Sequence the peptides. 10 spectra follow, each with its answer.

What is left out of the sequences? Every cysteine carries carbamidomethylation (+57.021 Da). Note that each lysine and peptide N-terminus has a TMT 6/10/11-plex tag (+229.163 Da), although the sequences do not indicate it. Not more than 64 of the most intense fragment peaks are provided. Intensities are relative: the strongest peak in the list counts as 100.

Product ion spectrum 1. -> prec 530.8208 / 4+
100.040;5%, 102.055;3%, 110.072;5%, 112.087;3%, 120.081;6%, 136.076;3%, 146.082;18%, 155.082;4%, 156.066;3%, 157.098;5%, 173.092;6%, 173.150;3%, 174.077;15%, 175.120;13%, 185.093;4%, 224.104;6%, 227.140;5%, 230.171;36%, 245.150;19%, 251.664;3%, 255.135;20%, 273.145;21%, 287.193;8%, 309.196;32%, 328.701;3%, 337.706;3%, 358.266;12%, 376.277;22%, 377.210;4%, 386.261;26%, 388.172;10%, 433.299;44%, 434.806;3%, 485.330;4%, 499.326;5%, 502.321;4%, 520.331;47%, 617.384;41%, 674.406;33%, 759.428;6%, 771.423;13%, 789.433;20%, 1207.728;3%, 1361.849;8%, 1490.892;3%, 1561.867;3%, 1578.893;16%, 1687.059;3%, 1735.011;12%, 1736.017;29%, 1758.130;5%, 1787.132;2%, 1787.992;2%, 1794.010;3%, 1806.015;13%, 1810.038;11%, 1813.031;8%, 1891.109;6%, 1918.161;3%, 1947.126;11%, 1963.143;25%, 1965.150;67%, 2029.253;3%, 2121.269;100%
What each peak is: y_1 +R = 175.120, y_8 = 1361.849, y_9 +E = 1490.892, y_11 +PF = 1735.011, b_1 +G = 287.193, b_2 +V = 386.261, b_5 +PFE = 759.428, b_10 = 1687.059, a_2 = 358.266, immonium E = 102.055, immonium R-NH3 = 112.087, immonium F = 120.081, tag ion = 230.171
Proposed sequence: GVPFEVKGKGVCR
Certainty: 0.90

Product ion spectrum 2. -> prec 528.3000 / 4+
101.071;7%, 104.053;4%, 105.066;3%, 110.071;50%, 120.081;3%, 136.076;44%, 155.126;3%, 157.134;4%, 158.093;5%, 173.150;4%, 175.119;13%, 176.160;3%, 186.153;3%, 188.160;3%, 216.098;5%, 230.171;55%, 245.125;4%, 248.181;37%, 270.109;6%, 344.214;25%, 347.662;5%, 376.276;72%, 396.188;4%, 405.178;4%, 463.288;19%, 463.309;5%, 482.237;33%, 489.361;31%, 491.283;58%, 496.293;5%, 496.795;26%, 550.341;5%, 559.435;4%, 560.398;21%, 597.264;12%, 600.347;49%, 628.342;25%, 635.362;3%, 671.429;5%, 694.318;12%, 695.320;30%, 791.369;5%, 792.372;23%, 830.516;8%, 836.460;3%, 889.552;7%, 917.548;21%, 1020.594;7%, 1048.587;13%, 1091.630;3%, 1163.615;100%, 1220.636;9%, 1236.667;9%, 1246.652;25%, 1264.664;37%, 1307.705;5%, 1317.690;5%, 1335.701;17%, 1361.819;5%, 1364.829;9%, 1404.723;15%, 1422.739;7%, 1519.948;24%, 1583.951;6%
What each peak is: y_1 +K = 376.276, y_2 +I = 489.361, y_3 +A = 560.398, b_3 +KEN = 830.516, b_4 +S = 917.548, b_5 +M = 1048.587, b_6 +D = 1163.615, b_7 +T = 1264.664, b_8 +A = 1335.701, b_9 +S = 1422.739, y_4-NH3 = 671.429, b_7-H2O = 1246.652, b_8-H2O = 1317.690, b_9-H2O = 1404.723, a_1 = 559.435, a_4 = 889.552, a_5 = 1020.594, a_7 = 1236.667, a_8 = 1307.705, immonium Q = 101.071, immonium M = 104.053, tag ion = 230.171
Proposed sequence: KENSMDTASQAIK
Certainty: 0.99

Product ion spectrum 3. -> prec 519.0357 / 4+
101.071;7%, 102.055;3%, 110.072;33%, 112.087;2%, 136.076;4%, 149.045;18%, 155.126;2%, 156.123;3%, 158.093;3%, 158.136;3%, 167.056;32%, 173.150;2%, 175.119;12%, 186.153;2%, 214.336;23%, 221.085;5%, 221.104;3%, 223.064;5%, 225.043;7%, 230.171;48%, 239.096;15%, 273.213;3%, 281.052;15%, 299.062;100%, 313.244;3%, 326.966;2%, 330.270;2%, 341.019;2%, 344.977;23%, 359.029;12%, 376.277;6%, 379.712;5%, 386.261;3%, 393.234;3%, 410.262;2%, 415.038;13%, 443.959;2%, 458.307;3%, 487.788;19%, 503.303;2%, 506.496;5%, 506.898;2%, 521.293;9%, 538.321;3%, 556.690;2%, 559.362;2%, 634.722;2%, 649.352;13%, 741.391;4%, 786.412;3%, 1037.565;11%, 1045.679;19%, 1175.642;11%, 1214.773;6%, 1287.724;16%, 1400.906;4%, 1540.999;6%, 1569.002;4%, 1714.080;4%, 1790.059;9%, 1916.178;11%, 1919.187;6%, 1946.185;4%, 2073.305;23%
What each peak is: y_1 +R = 175.119, y_8 = 1287.724, b_1 +Y = 393.234, b_2 +Q = 521.293, b_3 +Q = 649.352, b_4 +H = 786.412, y_1-NH3 = 158.093, immonium Q = 101.071, immonium E = 102.055, immonium H = 110.072, immonium R-NH3 = 112.087, immonium Y = 136.076, tag ion = 230.171
Proposed sequence: YQQHLEQKEQQR
Certainty: 0.90

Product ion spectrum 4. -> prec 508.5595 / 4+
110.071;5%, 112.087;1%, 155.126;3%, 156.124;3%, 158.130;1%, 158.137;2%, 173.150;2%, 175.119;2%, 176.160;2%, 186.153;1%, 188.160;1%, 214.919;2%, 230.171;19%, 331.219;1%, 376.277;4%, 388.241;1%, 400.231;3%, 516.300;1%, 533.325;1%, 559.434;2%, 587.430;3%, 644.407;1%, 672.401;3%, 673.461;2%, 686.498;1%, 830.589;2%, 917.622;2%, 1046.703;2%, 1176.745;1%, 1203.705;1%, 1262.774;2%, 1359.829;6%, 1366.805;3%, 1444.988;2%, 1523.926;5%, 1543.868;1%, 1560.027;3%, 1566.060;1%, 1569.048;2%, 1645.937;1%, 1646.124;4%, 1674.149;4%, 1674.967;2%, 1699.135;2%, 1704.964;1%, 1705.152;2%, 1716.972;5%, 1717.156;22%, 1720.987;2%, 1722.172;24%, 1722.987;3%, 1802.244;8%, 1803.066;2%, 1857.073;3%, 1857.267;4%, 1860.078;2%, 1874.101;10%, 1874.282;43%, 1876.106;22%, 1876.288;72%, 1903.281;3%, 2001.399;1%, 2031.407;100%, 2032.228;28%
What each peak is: y_1 +K = 376.277, y_5 = 1046.703, y_7 +SE = 1262.774, y_8 +P = 1359.829, b_1 +T = 331.219, b_2 +G = 388.241, b_3 +Q = 516.300, b_4 +R = 672.401, a_4 = 644.407, immonium R-NH3 = 112.087, tag ion = 230.171
Proposed sequence: TGQRPSEAKEIK
Certainty: 0.90

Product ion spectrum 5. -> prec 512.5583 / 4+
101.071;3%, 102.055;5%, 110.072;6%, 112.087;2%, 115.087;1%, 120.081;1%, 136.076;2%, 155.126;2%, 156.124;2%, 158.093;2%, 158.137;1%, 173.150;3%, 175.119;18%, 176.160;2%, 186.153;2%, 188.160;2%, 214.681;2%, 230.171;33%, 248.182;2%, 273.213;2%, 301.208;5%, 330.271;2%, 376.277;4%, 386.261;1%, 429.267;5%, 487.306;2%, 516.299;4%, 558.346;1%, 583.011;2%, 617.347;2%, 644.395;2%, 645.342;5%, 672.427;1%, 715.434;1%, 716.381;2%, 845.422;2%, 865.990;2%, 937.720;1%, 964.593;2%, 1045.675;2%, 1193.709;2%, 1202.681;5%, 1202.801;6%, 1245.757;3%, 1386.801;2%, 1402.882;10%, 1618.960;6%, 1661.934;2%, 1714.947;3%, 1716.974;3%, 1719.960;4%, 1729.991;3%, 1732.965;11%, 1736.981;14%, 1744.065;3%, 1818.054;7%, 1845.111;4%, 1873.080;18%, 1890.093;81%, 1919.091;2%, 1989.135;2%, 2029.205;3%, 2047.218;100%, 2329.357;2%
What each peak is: y_1 +R = 175.119, y_6 = 1202.801, y_8 +AE = 1402.882, y_10 +SE = 1618.960, y_11+++ +Q = 583.011, b_1 +A = 301.208, b_2 +Q = 429.267, b_3 +S = 516.299, b_4 +E = 645.342, b_5 +A = 716.381, b_6 +E = 845.422, b_7 +K = 1202.681, b_9 +LA = 1386.801, b_10 +K = 1744.065, y_1-NH3 = 158.093, y_3-NH3 = 644.395, y_4-NH3 = 715.434, y_11-NH3 = 1729.991, a_1 = 273.213, a_4 = 617.347, precursor = 2047.218, int. AEK = 558.346, immonium Q = 101.071, immonium E = 102.055, immonium R-NH3 = 112.087, tag ion = 230.171
Proposed sequence: AQSEAEKLAKER
Certainty: 0.99

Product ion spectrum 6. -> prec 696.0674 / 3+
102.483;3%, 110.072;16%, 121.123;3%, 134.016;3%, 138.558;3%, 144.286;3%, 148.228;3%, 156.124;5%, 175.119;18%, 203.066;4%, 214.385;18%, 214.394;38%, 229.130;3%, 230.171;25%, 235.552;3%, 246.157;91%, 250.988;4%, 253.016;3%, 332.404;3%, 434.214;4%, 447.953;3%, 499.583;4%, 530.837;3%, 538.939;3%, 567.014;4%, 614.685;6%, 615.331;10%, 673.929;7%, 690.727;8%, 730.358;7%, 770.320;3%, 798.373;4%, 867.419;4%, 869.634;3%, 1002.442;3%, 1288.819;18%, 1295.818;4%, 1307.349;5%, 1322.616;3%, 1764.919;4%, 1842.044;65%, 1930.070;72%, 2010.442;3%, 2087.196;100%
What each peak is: y_1 +R = 175.119, y_2 +A = 246.157, y_8 = 798.373, b_5 = 1288.819, y_2-NH3 = 229.130, tag ion = 230.171
Proposed sequence: SKKQEGPGPEDAR
Certainty: 0.90

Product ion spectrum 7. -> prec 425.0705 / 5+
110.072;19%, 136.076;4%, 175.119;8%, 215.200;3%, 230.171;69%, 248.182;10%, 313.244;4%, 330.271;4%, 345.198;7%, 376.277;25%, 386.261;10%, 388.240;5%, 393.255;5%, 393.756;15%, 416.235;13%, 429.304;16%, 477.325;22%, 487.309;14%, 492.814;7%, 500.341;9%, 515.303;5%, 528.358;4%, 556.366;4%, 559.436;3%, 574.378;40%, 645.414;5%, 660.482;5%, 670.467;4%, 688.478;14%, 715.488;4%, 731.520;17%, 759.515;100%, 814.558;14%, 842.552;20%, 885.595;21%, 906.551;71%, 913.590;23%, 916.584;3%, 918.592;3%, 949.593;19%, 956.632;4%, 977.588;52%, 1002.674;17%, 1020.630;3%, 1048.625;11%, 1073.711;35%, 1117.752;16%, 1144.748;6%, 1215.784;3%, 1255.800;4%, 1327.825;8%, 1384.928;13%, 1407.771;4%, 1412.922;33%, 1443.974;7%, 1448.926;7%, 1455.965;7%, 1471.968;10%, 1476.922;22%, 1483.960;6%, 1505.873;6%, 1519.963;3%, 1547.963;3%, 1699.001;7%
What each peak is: y_1 +K = 376.277, y_2 +T = 477.325, y_3 +P = 574.378, y_4 +A = 645.414, y_5 +K = 1002.674, y_6 +A = 1073.711, y_7 +A = 1144.748, y_8 +A = 1215.784, b_2 +KT = 688.478, b_3 +A = 759.515, b_4 +M[+15.9949] = 906.551, b_5 +A = 977.588, b_6 +A = 1048.625, b_8 +AK = 1476.922, b_9 +A = 1547.963, y_3-H2O = 556.366, y_6-H2O++ = 528.358, b_2-H2O = 670.467, b_4-CH4SO = 842.552, b_5-CH4SO = 913.590, b_8-CH4SO = 1412.922, b_9-CH4SO = 1483.960, a_1 = 559.436, a_2 = 660.482, a_3 = 731.520, a_5 = 949.593, a_6 = 1020.630, a_8 = 1448.926, a_9 = 1519.963, int. AK = 429.304, int. AAK = 500.341, tag ion = 230.171
Proposed sequence: KTAM[+15.9949]AAAKAPTK
Certainty: 0.99

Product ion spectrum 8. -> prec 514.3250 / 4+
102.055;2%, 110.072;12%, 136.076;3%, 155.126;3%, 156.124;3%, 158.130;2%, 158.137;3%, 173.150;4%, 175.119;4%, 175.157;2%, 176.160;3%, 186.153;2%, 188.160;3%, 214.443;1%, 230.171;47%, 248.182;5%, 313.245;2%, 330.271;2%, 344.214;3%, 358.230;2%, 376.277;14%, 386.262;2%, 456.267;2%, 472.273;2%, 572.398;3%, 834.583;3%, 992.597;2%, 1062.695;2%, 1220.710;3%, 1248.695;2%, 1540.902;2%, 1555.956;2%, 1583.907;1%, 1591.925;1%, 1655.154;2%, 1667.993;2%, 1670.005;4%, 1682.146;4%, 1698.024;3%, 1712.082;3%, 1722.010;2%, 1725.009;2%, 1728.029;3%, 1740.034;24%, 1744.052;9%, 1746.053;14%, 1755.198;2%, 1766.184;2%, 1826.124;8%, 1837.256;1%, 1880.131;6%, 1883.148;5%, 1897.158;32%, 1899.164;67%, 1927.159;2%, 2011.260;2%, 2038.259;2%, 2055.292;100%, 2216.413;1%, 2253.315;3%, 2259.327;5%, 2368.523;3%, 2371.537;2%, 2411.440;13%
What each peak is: y_1 +K = 376.277, y_3 +TK = 834.583, y_5 +VE = 1062.695, b_1 +N = 344.214, b_3 +GA = 472.273, b_5 +YK = 992.597, b_7 +VE = 1220.710, immonium E = 102.055, immonium Y = 136.076, tag ion = 230.171
Proposed sequence: NGAYKVETKK
Certainty: 0.90

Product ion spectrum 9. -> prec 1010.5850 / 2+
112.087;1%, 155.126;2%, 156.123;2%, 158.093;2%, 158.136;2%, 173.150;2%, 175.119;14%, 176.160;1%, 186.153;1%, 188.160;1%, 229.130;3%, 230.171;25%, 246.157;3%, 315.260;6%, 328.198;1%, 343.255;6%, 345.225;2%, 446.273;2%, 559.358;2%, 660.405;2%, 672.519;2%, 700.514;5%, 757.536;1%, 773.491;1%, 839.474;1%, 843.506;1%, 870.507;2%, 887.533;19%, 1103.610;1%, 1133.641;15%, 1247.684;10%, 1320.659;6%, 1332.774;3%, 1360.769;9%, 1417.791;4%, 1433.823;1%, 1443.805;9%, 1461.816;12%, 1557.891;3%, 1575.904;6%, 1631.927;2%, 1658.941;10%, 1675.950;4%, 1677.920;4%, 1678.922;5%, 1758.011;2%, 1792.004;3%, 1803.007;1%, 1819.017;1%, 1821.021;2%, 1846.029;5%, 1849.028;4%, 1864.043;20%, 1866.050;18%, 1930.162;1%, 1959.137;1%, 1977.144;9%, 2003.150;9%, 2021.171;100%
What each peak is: y_1 +R = 175.119, y_2 +A = 246.157, y_3 +V = 345.225, y_4 +T = 446.273, y_5 +L = 559.358, y_6 +T = 660.405, y_7 +L = 773.491, y_8 +N = 887.533, y_10 +TD = 1103.610, y_12 +GC = 1320.659, y_13 +K = 1677.920, b_1 +I = 343.255, b_2 +K = 700.514, b_3 +G = 757.536, b_6 +CTD = 1133.641, b_7 +N = 1247.684, b_8 +L = 1360.769, b_9 +T = 1461.816, b_11 +LT = 1675.950, y_1-NH3 = 158.093, y_2-NH3 = 229.130, y_3-NH3 = 328.198, y_8-NH3 = 870.507, b_9-H2O = 1443.805, a_1 = 315.260, a_2 = 672.519, a_8 = 1332.774, a_9 = 1433.823, immonium R-NH3 = 112.087, tag ion = 230.171, y_13 isotope = 1678.922
Proposed sequence: IKGCTDNLTLTVAR
Certainty: 0.99

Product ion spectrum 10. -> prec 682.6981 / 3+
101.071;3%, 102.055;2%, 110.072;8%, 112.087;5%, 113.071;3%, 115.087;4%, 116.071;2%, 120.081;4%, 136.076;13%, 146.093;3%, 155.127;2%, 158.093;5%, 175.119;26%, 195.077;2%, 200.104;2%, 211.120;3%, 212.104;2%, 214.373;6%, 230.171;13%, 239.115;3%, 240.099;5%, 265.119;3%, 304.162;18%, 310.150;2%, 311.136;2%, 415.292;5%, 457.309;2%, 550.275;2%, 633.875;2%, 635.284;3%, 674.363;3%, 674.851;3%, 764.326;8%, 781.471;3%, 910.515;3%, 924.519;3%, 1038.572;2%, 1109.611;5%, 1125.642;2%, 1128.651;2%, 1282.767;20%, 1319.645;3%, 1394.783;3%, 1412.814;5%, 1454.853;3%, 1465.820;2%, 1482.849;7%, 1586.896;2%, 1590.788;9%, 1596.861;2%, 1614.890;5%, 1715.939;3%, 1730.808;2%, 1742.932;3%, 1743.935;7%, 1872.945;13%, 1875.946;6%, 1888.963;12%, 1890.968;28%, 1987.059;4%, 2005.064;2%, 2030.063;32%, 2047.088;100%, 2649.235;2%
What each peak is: y_1 +R = 175.119, y_2 +E = 304.162, y_5 +AME = 635.284, y_6 +E = 764.326, b_2 +AR = 457.309, b_9 = 1282.767, b_11 +EA = 1482.849, b_13 +ME = 1742.932, y_1-NH3 = 158.093, b_10-NH3 = 1394.783, b_11-NH3 = 1465.820, b_12-NH3 = 1596.861, a_11 = 1454.853, int. PGG = 212.104, immonium E = 102.055, immonium R-NH3 = 112.087, tag ion = 230.171
Proposed sequence: ARPGGKAADEAMEER
Certainty: 0.90

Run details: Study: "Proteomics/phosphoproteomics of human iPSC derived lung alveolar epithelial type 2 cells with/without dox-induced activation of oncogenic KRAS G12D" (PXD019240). Sampled organism(s): Homo sapiens. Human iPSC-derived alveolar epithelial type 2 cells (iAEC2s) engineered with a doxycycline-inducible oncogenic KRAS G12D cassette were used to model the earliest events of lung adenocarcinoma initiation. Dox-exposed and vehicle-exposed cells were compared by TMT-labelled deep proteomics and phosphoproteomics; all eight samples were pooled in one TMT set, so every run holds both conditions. Proteins were digested with trypsin. Instrument for these spectra: Q Exactive HF-X. Fragment m/z values are singly charged equivalents where a charge could be assigned, and as recorded otherwise.